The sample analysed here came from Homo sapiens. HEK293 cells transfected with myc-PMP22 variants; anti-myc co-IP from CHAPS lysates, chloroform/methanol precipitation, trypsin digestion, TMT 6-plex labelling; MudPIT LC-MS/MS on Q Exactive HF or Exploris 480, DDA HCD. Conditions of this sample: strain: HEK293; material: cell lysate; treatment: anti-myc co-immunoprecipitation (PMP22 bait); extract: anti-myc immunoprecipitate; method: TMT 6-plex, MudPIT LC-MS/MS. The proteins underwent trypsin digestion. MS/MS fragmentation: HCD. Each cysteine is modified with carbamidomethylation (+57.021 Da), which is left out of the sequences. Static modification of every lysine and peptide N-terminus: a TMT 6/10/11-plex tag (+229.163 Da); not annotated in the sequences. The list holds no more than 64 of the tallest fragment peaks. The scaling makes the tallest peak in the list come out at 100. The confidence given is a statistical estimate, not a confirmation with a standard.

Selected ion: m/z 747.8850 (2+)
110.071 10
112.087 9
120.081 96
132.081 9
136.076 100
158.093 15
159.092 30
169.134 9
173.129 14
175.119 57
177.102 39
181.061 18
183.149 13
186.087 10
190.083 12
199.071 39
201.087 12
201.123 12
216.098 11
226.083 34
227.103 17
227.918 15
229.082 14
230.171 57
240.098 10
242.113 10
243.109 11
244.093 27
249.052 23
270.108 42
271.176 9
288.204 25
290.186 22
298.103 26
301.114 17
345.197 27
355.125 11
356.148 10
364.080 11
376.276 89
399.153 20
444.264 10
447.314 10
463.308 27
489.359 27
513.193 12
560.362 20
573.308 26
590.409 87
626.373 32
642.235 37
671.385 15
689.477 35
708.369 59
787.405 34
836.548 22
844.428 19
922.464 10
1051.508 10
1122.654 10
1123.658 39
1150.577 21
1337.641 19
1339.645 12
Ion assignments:
ion	m/z
imm. R-NH3	112.087
imm. F	120.081
y1-NH3	158.093
y1	175.119
cleaved tag	230.171
y2-NH3	271.176
y2	288.204
b1	345.197
b2	444.264
b3	573.308
y6	708.369
b5	787.405
b6	844.428
y8	922.464
y9	1051.508
y10	1150.577
Top candidate: DVEVDGFSELR - very strong
Mods: only the fixed ones; Theoretical neutral mass: 1493.7565 Da; Precursor mass error: -0.7 ppm; Cleavages seen: 7 of 10; Species: Homo sapiens; Measured neutral mass: 1493.755 Da; Order not fixed by the main ion series: V4-D5, F7-E9